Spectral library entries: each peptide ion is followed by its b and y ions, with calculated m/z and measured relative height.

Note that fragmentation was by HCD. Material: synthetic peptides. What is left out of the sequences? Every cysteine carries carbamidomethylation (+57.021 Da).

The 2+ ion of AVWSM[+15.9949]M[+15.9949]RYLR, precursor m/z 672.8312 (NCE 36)
171.113 / 26 b2+
175.119 / 100 y1+
288.203 / 5 y2+
357.192 / 7 b3+
377.705 / 4 y5++
444.224 / 6 b4+
451.266 / 15 y3+
607.367 / 6 y4+

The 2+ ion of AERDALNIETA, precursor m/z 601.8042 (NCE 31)
191.103 / 45 y2+
201.087 / 2 b2+
320.145 / 3 y3+
328.672 / 2 b6++
357.188 / 4 b3+
385.693 / 13 b7++
442.235 / 6 b8++
472.215 / 4 b4+
543.252 / 6 b5+
557.280 / 3 b10++
656.336 / 23 b6+
770.379 / 100 b7+
883.463 / 40 b8+
1012.506 / 65 b9+

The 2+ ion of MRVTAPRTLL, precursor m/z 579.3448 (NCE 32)
132.102 / 10 y1+
245.186 / 9 y2+
288.149 / 29 b2+
387.217 / 8 b3+
406.732 / 49 b7++
457.255 / 13 b8++
488.265 / 5 b4+
513.797 / 30 b9++
559.302 / 38 b5+
599.388 / 34 y5+
670.425 / 23 y6+
771.472 / 67 y7+
870.541 / 100 y8+

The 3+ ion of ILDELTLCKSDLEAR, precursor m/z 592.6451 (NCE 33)
175.119 / 8 y1+
227.175 / 20 b2+
246.156 / 26 y2+
342.202 / 7 b3+
375.199 / 4 y3+
409.722 / 3 y7++
471.245 / 5 b4+
488.283 / 22 y4+
489.737 / 19 y8++
546.279 / 13 y9++
596.803 / 28 y10++
603.310 / 8 y5+
653.345 / 23 y11++
685.377 / 1 b6+
690.342 / 40 y6+
717.867 / 22 y12++
775.380 / 100 y13++
801.408 / 1 b14++
818.437 / 32 y7+
831.922 / 49 y14++
978.467 / 51 y8+
1091.551 / 27 y9+
1192.599 / 23 y10+
1305.683 / 4 y11+

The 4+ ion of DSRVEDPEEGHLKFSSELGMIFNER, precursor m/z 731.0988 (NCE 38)
175.119 / 76 y1+
304.162 / 5 y2+
359.167 / 5 b3+
418.204 / 20 y3+
565.273 / 99 y4+
587.278 / 26 b5+
626.265 / 21 b11++
678.357 / 62 y5+
682.807 / 10 b12++
702.305 / 100 b6+
746.855 / 5 b13++
809.397 / 19 y6+
866.419 / 73 y7+
907.421 / 5 b16++
928.401 / 10 b8+
979.503 / 10 y8+
1114.465 / 16 b10+

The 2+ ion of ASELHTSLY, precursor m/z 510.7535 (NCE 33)
159.076 / 14 b2+
182.081 / 100 y1+
288.119 / 3 b3+
295.165 / 8 y2+
320.158 / 1 b6++
363.674 / 2 b7++
382.197 / 1 y3+
401.203 / 2 b4+
420.217 / 1 b8++
475.235 / 1 y8++
483.245 / 1 y4+
538.262 / 14 b5+
620.304 / 7 y5+
639.310 / 12 b6+
726.342 / 19 b7+
733.388 / 4 y6+
839.426 / 8 b8+
862.430 / 5 y7+
949.463 / 5 y8+

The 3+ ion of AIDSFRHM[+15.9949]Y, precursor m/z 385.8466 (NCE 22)
182.081 / 1 y1+
185.128 / 6 b2+
300.155 / 1 b3+
329.117 / 4 y2+
385.176 / 1 y5++
414.212 / 1 b7++
428.692 / 10 y6++
466.175 / 1 y3+
486.206 / 100 y7++
542.748 / 26 y8++
622.277 / 1 y4+
769.345 / 1 y5+
856.377 / 1 y6+
971.404 / 1 y7+

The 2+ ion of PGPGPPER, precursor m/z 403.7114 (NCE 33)
155.081 / 47 b2+
175.119 / 25 y1+
249.637 / 40 y4++
252.134 / 3 b3+
278.148 / 4 y5++
309.156 / 9 b4+
326.674 / 80 y6++
355.185 / 7 y7++
401.214 / 12 y3+
498.267 / 46 y4+
555.289 / 71 y5+
652.341 / 41 y6+
709.363 / 100 y7+

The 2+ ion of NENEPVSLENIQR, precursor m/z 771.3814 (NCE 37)
175.119 / 11 y1+
244.093 / 41 b2+
303.178 / 7 y2+
358.136 / 16 b3+
416.262 / 4 y3+
487.178 / 7 b4+
528.296 / 2 y9++
530.305 / 17 y4+
659.347 / 16 y5+
772.431 / 13 y6+
859.463 / 42 y7+
958.532 / 13 y8+
1055.584 / 100 y9+
1184.627 / 9 y10+
1298.670 / 10 y11+

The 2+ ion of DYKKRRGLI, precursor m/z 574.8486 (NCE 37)
132.102 / 2 y1+
245.186 / 1 y2+
279.098 / 1 b2+
371.756 / 2 y6++
424.248 / 3 b6++
435.803 / 4 y7++
458.309 / 4 y4+
517.335 / 100 y8++
614.410 / 1 y5+
691.389 / 1 b5+
742.505 / 2 y6+